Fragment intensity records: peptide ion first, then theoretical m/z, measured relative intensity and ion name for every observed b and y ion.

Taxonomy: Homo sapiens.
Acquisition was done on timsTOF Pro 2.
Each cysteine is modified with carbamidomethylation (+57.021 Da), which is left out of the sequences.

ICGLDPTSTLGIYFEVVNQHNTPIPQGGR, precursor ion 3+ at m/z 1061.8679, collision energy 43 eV
274.122/33.33 (b2)
331.143/34.69 (b3)
444.228/31.45 (b4)
514.273/41.19 (y5)
559.254/100.00 (b5)
602.813/53.37 (y11^2+)
656.307/14.90 (b6)
659.834/36.60 (y12^2+)
724.410/43.63 (y7)
825.458/40.92 (y8)
896.958/31.71 (y16^2+)
939.501/19.51 (y9)
945.435/32.79 (b9)
978.490/22.50 (y17^2+)
1035.032/44.17 (y18^2+)
1058.519/17.35 (b10)
1063.542/45.00 (y19^2+)
1076.560/18.70 (y10)
1115.540/20.32 (b11)
1120.085/33.06 (y20^2+)
1123.052/43.36 (b20^2+)
1170.608/13.28 (y21^2+)
1214.124/31.45 (y22^2+)
1228.624/10.03 (b12)
1230.597/39.58 (b22^2+)
1264.648/27.91 (y23^2+)
1313.175/49.32 (y24^2+)
1318.661/12.73 (y12)
1370.688/22.22 (y25^2+)
1417.729/19.79 (y13)
1427.230/20.06 (y26^2+)
1455.741/21.41 (y27^2+)

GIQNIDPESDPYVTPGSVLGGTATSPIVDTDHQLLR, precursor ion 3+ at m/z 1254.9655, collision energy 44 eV
413.214/66.46 (b4)
526.298/100.00 (b5)
641.325/39.23 (b6)
781.432/94.29 (y6)
862.452/55.71 (y16^2+)
947.505/63.92 (y18^2+)
954.453/24.05 (b9)
997.506/35.45 (y8)
1069.480/47.46 (b10)
1117.592/29.13 (y22^2+)
1168.116/62.65 (y23^2+)
1347.708/61.38 (y26^2+)
1448.738/63.28 (y28^2+)
1561.786/48.73 (y30^2+)

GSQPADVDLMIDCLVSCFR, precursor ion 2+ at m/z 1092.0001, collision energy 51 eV
370.172/87.40 (b4)
482.218/60.25 (y3)
556.236/54.30 (b6)
569.250/77.49 (y4)
655.305/58.30 (b7)
668.318/31.13 (y5)
770.332/37.74 (b8)
781.403/59.62 (y6)
883.416/14.58 (b9)
941.433/47.02 (y7)
1014.456/50.98 (b10)
1056.460/100.00 (y8)
1127.540/71.53 (b11)
1169.544/91.41 (y9)
1300.585/14.58 (y10)
1528.696/37.74 (y12)

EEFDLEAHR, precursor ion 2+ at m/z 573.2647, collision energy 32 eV
312.178/45.70 (y2)
383.215/47.85 (y3)
512.258/52.88 (y4)
521.188/71.44 (b4)
625.342/98.58 (y5)
740.369/100.00 (y6)
887.437/62.84 (y7)

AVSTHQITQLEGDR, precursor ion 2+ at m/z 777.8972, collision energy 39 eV
347.167/100.00 (y3)
359.193/3.07 (b4)
476.210/22.18 (y4)
496.251/36.18 (b5)
589.294/62.79 (y5)
624.310/80.22 (b6)
717.353/26.61 (y6)
737.394/39.94 (b7)
818.400/37.89 (y7)
838.442/16.38 (b8)
931.484/36.18 (y8)
1059.543/49.15 (y9)
1196.602/29.69 (y10)
1208.627/11.94 (b11)
1297.650/16.04 (y11)
1384.682/25.93 (y12)

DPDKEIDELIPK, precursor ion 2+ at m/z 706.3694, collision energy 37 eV
244.166/50.00 (y2)
328.114/7.57 (b3)
585.251/100.00 (b5)
698.336/73.49 (b6)
714.403/66.65 (y6)
813.362/45.46 (b7)
827.487/77.29 (y7)
942.405/46.97 (b8)
956.530/84.86 (y8)
1055.489/52.29 (b9)
1168.573/78.81 (b10)

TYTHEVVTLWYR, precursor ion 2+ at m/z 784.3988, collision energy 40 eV
632.267/84.42 (b5)
731.336/32.79 (b6)
837.462/59.81 (y6)
936.530/56.54 (y7)
1044.536/38.53 (b9)
1065.573/100.00 (y8)
1202.632/45.09 (y9)
1230.615/40.99 (b10)

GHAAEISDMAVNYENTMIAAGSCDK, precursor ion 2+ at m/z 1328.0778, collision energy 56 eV
266.125/41.09 (b3)
466.204/46.53 (b5)
566.224/64.36 (y5)
579.289/66.36 (b6)
666.321/19.31 (b7)
708.298/53.96 (y7)
781.348/22.28 (b8)
912.388/18.32 (b9)
983.425/38.62 (b10)
1082.494/100.00 (b11)
1167.513/18.81 (y11)
1196.536/32.18 (b12)
1459.619/34.16 (y13)

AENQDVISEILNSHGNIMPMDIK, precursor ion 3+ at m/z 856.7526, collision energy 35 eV
603.317/78.42 (y5)
621.802/86.91 (y11^2+)
734.358/50.34 (y6)
735.366/87.60 (y13^2+)
857.400/60.11 (b8)
899.945/94.78 (y16^2+)
917.950/67.33 (b17^2+)
956.487/61.43 (y17^2+)
1006.021/71.88 (y18^2+)
1063.535/100.00 (y19^2+)
1099.527/33.33 (b10)
1155.565/50.98 (y10)

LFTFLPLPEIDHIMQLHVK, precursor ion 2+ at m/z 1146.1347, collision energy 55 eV
362.207/100.00 (b3)
509.276/95.75 (b4)
622.360/47.56 (b5)
624.383/53.66 (y5)
719.413/51.22 (b6)
755.423/39.62 (y6)
1005.566/48.78 (y8)
1669.909/40.23 (y14)

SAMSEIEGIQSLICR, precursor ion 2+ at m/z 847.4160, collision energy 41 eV
290.117/32.18 (b3)
335.150/50.98 (y2)
377.149/38.53 (b4)
448.234/36.62 (y3)
506.192/50.00 (b5)
561.318/22.92 (y4)
619.276/28.66 (b6)
648.350/46.51 (y5)
748.318/23.25 (b7)
776.408/100.00 (y6)
805.340/43.31 (b8)
889.492/43.63 (y7)
918.424/39.16 (b9)
946.514/33.45 (y8)
1046.482/33.45 (b10)
1075.556/51.27 (y9)
1133.514/25.81 (b11)
1188.641/20.07 (y10)
1317.683/9.23 (y11)
1404.715/13.70 (y12)
1519.713/20.07 (b14)

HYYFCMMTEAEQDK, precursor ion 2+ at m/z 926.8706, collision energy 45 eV
301.130/98.05 (b2)
390.198/60.40 (y3)
464.193/66.21 (b3)
519.241/55.86 (y4)
590.278/79.20 (y5)
611.261/32.47 (b4)
719.321/50.00 (y6)
820.368/100.00 (y7)
902.332/66.89 (b6)
951.409/41.55 (y8)
1033.373/48.71 (b7)
1082.449/5.84 (y9)
1242.480/60.40 (y10)
1389.548/14.93 (y11)
1552.612/53.91 (y12)